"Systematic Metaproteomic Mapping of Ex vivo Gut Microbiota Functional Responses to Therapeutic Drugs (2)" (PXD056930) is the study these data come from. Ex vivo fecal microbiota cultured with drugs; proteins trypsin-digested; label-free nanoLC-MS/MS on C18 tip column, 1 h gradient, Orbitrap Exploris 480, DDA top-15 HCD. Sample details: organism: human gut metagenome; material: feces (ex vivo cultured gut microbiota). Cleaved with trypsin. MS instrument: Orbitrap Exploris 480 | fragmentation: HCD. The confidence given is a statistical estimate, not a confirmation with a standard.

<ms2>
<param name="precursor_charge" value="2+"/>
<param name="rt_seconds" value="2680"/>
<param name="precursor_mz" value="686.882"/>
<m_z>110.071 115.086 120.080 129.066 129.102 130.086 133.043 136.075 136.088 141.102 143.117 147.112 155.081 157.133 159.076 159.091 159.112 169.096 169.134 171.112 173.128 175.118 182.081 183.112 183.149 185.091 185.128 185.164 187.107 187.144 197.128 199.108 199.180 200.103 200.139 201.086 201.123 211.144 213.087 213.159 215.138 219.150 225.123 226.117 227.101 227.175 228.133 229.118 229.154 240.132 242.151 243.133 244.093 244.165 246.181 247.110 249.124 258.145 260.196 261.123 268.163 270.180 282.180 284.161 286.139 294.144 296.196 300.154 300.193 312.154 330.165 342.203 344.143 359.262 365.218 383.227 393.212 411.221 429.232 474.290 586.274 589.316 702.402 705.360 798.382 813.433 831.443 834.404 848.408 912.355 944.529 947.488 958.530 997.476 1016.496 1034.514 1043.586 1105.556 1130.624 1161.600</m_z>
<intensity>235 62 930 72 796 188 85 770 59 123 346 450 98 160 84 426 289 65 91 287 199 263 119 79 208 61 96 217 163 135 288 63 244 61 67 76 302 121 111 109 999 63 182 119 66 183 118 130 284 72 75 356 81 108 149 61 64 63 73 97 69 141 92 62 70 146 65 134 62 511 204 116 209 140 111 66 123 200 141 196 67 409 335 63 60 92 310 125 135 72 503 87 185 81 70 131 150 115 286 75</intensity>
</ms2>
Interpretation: ELSVLELN[Deamidated]DLVK
Conf.: secure
Lower-ranked matches: none
Modifications: deamidation on N8
Formula: C61H105N13O22
Calculated monoisotopic mass: 1371.7497 Da
Intensity explained: 41%
Cleavages seen: 10 of 11
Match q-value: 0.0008
Fragment annotation:
y1-18 129.102
y1-17 130.086
y1 147.112
a2 215.138
b2-18 225.123
y2-17 229.154
b2 243.133
y2 246.181
int LSV-18 282.180
int LSV 300.193
b3-18 312.154
b3 330.165
int VLE 342.203
int LN[Deamidated]D 344.143
y3 359.262
b4-18 411.221
b4 429.232
y4 474.290
y5 589.316
y6 702.402
y7-18 813.433
y7 831.443
y8 944.529
b9-17 997.476
y9 1043.586
y10 1130.624